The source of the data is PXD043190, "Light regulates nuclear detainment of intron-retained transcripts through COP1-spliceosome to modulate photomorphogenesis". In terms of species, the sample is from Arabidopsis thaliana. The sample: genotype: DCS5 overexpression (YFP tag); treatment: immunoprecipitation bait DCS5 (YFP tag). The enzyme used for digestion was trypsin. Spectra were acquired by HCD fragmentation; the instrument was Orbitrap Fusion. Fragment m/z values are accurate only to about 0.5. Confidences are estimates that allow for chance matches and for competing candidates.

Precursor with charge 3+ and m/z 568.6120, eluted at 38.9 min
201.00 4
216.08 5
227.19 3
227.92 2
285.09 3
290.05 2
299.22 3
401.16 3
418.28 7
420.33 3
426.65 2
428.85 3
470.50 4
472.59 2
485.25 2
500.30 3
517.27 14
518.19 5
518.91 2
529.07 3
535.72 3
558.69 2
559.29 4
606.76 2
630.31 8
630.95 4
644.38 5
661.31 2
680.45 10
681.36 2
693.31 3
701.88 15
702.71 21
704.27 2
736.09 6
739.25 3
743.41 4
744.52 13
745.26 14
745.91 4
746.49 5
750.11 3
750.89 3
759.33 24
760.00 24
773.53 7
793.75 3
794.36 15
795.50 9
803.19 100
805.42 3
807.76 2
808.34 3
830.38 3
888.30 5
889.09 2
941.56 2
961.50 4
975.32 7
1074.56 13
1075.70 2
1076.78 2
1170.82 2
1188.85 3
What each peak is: 290.05 = y2+; 401.16 = y3-NH3+; 418.28 = y3+; 500.30 = y4-NH3+; 517.27 = y4+; 518.19 = y4+ iso1; 630.31 = y5+; 701.88 = y12++; 743.41 = b7+; 745.26 = y6+; 759.33 = y13++; 794.36 = y14-NH3++ or y14-H2O++; 803.19 = y14++; 830.38 = b8+; 961.50 = y8+; 1074.56 = b10+; 1075.70 = b10+ iso1
Suggested sequence: VSDGRLDSEDLVQDR
Estimated confidence: 0.99
Theoretical neutral mass: 1702.8122 Da
Precursor mass error: +1.2 ppm
Share of listed intensity explained: 52%
Bonds covered: 10 of 14
Observed mass: 1702.814 Da
Residues whose order the peaks leave open: G4-D7, D14-R15